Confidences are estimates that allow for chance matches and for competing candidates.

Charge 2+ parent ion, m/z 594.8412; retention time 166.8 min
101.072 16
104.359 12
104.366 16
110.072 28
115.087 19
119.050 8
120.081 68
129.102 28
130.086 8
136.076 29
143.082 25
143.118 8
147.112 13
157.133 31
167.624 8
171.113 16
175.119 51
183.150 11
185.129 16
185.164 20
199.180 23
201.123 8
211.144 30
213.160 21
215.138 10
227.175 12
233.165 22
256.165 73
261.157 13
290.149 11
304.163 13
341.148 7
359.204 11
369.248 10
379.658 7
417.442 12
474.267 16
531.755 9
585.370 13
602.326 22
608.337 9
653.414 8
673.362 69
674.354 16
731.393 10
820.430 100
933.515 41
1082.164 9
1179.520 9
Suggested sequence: AALLFAQGLER (99%)
Elemental formula: C54H89N15O15 | Theoretical neutral mass: 1187.6663 Da | Precursor error: +1.3 ppm | Share of listed intensity explained: 64% | Bonds covered: 8 of 10 | Source protein: L-serine dehydratase (L490_3067, A0ABR4RC13) | Stretches of unproven order: G8-L9
Peak labels: imm. Q (101.072), a2 (115.087), imm. F (120.081), b2 (143.082), internal GL-CO (143.118), internal AL-CO (157.133), internal GL (171.113), y1 (175.119), internal AL (185.129), internal LL-CO (199.180), internal LL (227.175), internal LF-CO (233.165), b3 (256.165), internal LF (261.157), y2 (304.163), b4 (369.248), y4 (474.267), y5 (602.326), y6 (673.362), y7 (820.430), y8 (933.515)

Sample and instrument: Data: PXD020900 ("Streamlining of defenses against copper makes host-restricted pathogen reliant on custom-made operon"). The biological source of the sample is Bordetella bronchiseptica. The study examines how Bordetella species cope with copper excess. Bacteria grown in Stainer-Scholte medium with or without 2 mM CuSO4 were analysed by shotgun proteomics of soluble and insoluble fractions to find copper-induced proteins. Recorded for this sample: material: cells; medium: Stainer-Scholte medium. Proteolysis: trypsin. The peptides were measured on Q Exactive.